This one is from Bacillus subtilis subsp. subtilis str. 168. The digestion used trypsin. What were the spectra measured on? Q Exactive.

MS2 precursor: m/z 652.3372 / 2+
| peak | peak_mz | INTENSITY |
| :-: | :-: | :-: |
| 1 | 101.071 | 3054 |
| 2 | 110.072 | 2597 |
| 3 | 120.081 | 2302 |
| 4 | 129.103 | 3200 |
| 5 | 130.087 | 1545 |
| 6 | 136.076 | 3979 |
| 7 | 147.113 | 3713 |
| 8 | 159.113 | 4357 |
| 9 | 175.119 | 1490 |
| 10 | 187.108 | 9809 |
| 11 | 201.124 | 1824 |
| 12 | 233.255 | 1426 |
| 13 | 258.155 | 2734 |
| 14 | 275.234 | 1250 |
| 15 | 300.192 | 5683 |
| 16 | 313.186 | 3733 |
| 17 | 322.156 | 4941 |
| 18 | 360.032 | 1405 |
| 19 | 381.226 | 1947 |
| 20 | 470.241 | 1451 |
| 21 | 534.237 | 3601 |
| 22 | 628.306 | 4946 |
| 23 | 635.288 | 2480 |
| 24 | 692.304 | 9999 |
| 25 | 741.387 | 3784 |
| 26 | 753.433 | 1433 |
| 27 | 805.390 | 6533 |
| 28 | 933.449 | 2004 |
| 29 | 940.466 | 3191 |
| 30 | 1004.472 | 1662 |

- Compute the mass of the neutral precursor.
  From (m/z − 1.00728) × 2 we get 1302.660 Da.

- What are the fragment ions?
  175.12 y(1)+ +R | 322.16 y(2)+ +M[Oxidation] | 534.24 y(4)+ +PD | 635.29 y(5)+ +T | 692.30 y(6)+ +G | 805.39 y(7)+ +L | 933.45 y(8)+ +Q | 187.11 b(2)+ +SV | 300.19 b(3)+ +I | 258.16 y(2)-CH4SO+ | 628.31 y(6)-CH4SO+ | 741.39 y(7)-CH4SO+ | 159.11 a(2)+ | 313.19 internal IAQ | 101.07 Imm-Q

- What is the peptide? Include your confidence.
  SVIAQLGTPDM[Oxidation]R, confident